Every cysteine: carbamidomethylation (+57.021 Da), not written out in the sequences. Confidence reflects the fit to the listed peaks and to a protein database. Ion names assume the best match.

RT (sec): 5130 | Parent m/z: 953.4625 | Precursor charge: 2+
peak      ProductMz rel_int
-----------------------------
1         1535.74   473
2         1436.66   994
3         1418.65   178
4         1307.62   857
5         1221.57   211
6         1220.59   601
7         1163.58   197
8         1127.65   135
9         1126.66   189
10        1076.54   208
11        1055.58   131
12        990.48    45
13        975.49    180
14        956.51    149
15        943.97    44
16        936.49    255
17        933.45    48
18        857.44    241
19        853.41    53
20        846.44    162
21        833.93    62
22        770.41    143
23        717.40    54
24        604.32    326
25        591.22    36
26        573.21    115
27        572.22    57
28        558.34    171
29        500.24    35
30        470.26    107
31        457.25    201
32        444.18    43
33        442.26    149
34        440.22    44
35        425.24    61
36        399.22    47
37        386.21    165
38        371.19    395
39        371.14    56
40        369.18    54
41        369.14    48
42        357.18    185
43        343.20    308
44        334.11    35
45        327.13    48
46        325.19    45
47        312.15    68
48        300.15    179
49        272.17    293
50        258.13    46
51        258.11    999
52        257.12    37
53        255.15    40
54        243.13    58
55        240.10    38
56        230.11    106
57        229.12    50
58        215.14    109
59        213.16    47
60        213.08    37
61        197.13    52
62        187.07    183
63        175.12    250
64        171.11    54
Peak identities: 175.12 y1, 272.17 y2, 386.21 y3, 457.25 y4, 604.32 y5, 717.40 y6, 846.44 y7, 975.49 y8, 1076.54 y9, 1220.59 y11, 1307.62 y12, 1436.66 y13, 1535.74 y14, 258.11 b3, 371.19 b4, 470.26 b5, 255.15 y2-17, 369.18 y3-17, 1418.65 y13-18, 240.10 b3-18, 230.11 a3, 343.20 a4, 442.26 a5, 187.07 int(GE), 213.16 int(IV), 215.14 int(EI-28), 229.12 int(VE), 243.13 int(EI), 300.15 int(GEI), 399.22 int(GEIV)
Best match: AGEIVESGSTEEIFANPR
Est. probability: 0.99
Mods: none
Chemical formula: C81H128N22O31
Share of listed intensity explained: 71%
Protein's organism: Ruegeria pomeroyi
Measured neutral mass: 1904.910 Da
Order not fixed by the main ion series: A1-E3, G8-S9

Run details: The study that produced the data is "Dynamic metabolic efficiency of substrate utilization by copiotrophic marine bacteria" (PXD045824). Species listed for the study: Alteromonas macleodii and Ruegeria pomeroyi DSS-3. Protease: trypsin. The peptides were measured on Orbitrap Fusion.